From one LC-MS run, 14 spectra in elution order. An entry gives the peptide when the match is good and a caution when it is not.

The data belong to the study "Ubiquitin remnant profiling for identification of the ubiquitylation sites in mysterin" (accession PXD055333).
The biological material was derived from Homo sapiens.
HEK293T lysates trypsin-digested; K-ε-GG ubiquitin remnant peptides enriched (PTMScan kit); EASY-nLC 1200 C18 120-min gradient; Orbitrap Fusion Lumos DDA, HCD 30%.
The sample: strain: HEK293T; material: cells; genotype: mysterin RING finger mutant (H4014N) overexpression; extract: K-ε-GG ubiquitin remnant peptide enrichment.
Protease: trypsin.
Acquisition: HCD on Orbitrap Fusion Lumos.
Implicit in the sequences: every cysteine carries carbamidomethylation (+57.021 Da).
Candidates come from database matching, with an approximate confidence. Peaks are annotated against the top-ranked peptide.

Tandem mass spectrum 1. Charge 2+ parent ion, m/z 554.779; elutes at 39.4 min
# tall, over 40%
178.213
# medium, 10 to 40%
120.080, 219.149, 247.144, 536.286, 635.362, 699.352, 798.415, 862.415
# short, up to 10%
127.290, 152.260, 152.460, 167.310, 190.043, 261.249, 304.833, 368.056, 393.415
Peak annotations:
ion	m/z
y3	536.286
y4	699.352
y5	862.415
b2	247.144
y5-CH4SO	798.415
a2	219.149
immonium F	120.080
Best candidate: VFYYK[+114.0429]M[+15.9949]K
Reliability: 75%
Alternatives: VFYYKM[+15.9949]K[+114.0429] 25%
Same sequence; the site is what is uncertain.
Precursor neutral mass: 1107.543 Da

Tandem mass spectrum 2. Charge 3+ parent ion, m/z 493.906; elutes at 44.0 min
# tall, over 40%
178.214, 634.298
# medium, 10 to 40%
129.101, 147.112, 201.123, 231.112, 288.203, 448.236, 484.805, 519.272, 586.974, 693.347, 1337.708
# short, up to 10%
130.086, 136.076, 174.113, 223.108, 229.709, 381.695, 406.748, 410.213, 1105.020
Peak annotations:
ion	m/z
y2	288.203
y3	448.236
y4	519.272
y5	634.298
Best candidate: QFEQAK[+114.0429]DACLR
Reliability: 90%
Precursor neutral mass: 1478.696 Da; Order not shown by the fragments: Q1-K6, L10-R11

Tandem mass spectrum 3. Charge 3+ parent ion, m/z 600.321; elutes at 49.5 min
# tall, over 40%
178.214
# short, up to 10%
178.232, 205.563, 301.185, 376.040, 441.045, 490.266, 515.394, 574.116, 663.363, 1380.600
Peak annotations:
ion	m/z
y3	301.185
y13++	663.363
Best candidate: VLTCPGQAK[+114.0429]SIASAPGK
Reliability: 55%
Alternatives: VLTCPGQAKSIASAPGK[+114.0429] 5%
Same sequence; the site is what is uncertain.
Precursor neutral mass: 1797.941 Da

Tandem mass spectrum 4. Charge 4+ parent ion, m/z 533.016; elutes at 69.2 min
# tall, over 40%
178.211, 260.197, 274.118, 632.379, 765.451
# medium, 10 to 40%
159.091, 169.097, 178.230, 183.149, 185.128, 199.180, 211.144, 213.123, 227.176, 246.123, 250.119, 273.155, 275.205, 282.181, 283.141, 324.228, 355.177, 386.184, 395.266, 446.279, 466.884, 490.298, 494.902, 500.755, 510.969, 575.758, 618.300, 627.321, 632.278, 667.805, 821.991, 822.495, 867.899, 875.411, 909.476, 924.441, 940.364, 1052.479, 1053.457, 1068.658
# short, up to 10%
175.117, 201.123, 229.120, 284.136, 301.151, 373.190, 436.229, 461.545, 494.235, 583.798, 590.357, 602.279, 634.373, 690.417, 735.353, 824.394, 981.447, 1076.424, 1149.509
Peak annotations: -
Best candidate: no confident match
Precursor neutral mass: 2128.035 Da

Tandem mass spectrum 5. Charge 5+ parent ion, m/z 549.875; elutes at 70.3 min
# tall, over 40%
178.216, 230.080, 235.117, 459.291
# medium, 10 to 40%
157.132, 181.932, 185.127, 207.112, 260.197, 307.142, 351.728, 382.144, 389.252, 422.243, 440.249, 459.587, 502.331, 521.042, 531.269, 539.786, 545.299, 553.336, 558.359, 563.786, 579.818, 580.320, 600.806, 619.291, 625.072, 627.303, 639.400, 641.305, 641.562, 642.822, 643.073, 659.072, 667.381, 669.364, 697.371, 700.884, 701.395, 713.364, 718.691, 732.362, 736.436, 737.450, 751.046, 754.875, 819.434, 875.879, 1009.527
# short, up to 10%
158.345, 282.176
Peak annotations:
ion	m/z
y2	389.252
y3	502.331
y4	639.400
y5	736.436
y12++	754.875
y17+++	718.691
y18+++	751.046
b2	185.127
a2	157.132
Best candidate: LAYM[+15.9949]PHTFFIGDHANMFPHLK[+114.0429]K
Reliability: 70%
Alternatives: LAYMPHTFFIGDHANM[+15.9949]FPHLK[+114.0429]K 10%; LAYM[+15.9949]PHTFFIGDHANMFPHLKK[+114.0429] 5%
Same sequence; the site is what is uncertain.
Precursor neutral mass: 2744.339 Da

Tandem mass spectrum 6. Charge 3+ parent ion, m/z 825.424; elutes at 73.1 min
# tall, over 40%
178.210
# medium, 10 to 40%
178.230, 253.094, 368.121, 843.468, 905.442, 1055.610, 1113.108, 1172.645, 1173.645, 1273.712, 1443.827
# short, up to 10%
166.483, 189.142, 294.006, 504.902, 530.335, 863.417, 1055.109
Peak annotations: -
Best candidate: unassigned
Precursor neutral mass: 2473.250 Da

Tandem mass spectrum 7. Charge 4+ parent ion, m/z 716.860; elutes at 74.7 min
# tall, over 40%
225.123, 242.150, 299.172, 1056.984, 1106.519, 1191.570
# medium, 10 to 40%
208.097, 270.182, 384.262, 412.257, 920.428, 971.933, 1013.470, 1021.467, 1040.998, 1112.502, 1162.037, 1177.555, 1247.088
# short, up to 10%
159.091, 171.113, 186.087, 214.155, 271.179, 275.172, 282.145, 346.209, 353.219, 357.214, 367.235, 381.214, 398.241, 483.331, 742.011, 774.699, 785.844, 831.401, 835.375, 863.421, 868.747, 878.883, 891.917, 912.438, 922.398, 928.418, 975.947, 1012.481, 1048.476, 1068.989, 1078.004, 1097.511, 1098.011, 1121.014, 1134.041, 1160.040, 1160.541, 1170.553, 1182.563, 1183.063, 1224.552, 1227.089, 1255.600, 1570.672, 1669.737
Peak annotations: -
Best candidate: none found
Precursor neutral mass: 2863.411 Da

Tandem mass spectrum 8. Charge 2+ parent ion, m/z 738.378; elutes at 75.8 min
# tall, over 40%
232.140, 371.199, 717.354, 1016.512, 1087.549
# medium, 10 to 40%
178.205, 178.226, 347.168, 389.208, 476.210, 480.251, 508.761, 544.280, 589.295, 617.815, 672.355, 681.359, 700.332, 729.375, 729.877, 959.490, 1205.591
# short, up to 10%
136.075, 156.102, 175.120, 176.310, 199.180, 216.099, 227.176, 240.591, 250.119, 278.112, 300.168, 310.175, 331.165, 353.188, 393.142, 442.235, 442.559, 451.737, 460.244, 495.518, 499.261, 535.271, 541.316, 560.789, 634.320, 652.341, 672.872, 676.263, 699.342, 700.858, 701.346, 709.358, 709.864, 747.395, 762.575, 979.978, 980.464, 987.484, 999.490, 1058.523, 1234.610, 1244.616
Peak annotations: -
Best candidate: not identified
Precursor neutral mass: 1474.741 Da

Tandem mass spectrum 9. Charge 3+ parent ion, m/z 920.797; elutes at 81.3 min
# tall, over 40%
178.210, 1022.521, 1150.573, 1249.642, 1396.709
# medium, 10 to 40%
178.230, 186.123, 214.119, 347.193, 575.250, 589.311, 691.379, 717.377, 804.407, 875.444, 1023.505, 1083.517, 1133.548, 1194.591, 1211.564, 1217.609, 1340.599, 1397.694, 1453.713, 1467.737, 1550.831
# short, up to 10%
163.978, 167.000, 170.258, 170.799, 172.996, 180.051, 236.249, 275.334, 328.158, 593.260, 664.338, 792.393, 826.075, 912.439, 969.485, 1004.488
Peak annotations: -
Best candidate: not identified
Precursor neutral mass: 2759.369 Da

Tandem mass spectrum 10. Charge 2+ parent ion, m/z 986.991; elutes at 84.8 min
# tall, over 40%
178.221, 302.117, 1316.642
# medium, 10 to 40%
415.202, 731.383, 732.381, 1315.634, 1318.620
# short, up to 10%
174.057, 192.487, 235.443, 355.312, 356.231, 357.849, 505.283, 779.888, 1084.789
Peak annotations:
ion	m/z
y10	1316.642
y12++	779.888
b1	174.057
b2	302.117
b3	415.202
Best candidate: [+42.0106]-MQIELSTCFFLCLLR
Reliability: 55%
Precursor neutral mass: 1971.967 Da

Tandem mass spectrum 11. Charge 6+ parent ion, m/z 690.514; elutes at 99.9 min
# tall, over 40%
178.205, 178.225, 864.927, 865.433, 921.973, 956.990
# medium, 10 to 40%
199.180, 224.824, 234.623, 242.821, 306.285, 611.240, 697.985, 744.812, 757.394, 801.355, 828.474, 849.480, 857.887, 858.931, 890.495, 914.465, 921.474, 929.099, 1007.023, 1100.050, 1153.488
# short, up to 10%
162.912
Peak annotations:
ion	m/z
y14++	864.927
y15++	921.474
y16++	956.990
b11++	611.240
b14++	744.812
b15++	801.355
b16++	857.887
y14++ 13C	865.433
Best candidate: SANYCHTSQGDPIGLILLGEVALGNMYELKHASHISK[+114.0429]
Reliability: 30%
Alternatives: SANYCHTSQGDPIGLILLGEVALGNMYELK[+114.0429]HASHISK 30%
Same sequence; the site is what is uncertain.
Precursor neutral mass: 4137.040 Da

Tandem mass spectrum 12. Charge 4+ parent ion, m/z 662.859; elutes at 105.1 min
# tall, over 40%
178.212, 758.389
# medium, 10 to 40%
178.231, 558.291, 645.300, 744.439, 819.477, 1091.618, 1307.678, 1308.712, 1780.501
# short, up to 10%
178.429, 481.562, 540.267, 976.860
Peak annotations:
ion	m/z
y5	744.439
y8	1091.618
y10	1307.678
b5	645.300
b6	758.389
b9++	558.291
Best candidate: RVMEELPLM[+15.9949]LLSEFSLVDK[+114.0429]LR
Reliability: 90%
Precursor neutral mass: 2647.407 Da; Order not shown by the fragments: R1-E5, P7-M9, S12-E13, F14-L16, V17-R21

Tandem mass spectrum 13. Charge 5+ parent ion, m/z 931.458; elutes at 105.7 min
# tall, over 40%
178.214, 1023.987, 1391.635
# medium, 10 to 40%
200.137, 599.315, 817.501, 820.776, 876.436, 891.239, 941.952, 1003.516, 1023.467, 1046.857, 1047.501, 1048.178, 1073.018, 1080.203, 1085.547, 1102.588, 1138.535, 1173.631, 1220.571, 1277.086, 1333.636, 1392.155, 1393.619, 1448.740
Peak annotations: -
Best candidate: unknown
Precursor neutral mass: 4652.254 Da

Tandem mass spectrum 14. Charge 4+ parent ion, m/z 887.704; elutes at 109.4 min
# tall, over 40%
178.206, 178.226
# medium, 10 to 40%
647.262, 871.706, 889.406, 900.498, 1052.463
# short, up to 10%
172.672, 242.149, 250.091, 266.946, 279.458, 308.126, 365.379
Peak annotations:
ion	m/z
y8	900.498
b7	889.406
b8	1052.463
precursor-CH4SO++++	871.706
Best candidate: ILQM[+15.9949]EEEYIQQLCEDIIQLK[+114.0429]PDVVITEK
Reliability: 60%
Precursor neutral mass: 3546.787 Da